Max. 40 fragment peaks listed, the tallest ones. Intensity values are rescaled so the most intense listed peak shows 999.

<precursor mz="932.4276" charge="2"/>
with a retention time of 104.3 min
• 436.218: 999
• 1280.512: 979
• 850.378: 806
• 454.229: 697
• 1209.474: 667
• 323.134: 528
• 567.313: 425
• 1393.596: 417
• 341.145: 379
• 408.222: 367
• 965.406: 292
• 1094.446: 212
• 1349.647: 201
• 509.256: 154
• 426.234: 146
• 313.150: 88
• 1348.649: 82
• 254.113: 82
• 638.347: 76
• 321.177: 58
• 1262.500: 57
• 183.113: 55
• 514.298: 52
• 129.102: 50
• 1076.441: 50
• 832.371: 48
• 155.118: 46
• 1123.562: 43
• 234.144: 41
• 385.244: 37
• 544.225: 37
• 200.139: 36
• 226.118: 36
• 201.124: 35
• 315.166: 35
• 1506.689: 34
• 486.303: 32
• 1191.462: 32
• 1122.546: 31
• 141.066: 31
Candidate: QAASLLADEDPDETSSSK, probability 99%
PTMs: none
Monoisotopic mass: 1862.8381 Da
Cleavages seen: 10 of 17
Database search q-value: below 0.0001
Observed mass: 1862.841 Da
Residues whose order the peaks leave open: Q1-S4, P11-E13, T14-S15, S17-K18
Ions assigned:
• 436.218: 999 "?"
• 1280.512: 979 "y12"
• 850.378: 806 "y8"
• 454.229: 697 "b5-17"
• 1209.474: 667 "y11"
• 323.134: 528 "?"
• 567.313: 425 "b6-17"
• 1393.596: 417 "y13"
• 341.145: 379 "b4-17"
• 408.222: 367 "?"
• 965.406: 292 "y9"
• 1094.446: 212 "y10"
• 1349.647: 201 "?"
• 509.256: 154 "y5"
• 426.234: 146 "?"
• 313.150: 88 "?"
• 1348.649: 82 "?"
• 254.113: 82 "b3-17"
• 638.347: 76 "b7-17"
• 321.177: 58 "y3"
• 1262.500: 57 "y12-18"
• 183.113: 55 "int(SL-18)"
• 514.298: 52 "?"
• 129.102: 50 "y1-18"
• 1076.441: 50 "y10-18"
• 832.371: 48 "y8-18"
• 155.118: 46 "?"
• 1123.562: 43 "?"
• 234.144: 41 "y2"
• 385.244: 37 "int(ASLL)"
• 544.225: 37 "?"
• 200.139: 36 "?"
• 226.118: 36 "?"
• 201.124: 35 "int(SL)"
• 315.166: 35 "?"
• 1506.689: 34 "y14"
• 486.303: 32 "?"
• 1191.462: 32 "y11-18"
• 1122.546: 31 "?"
• 141.066: 31 "?"

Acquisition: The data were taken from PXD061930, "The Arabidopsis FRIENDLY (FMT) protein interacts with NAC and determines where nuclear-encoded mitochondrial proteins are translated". The sample was prepared from Arabidopsis thaliana. Conditions of this sample: material: seedlings; time: 8 days growth, 6 h biotin labelling; medium: liquid medium; extract: streptavidin-purified biotinylated proteins, on-bead trypsin digest. Proteins were proteolysed with trypsin. The mass spectrometer used for acquisition was Q Exactive Plus.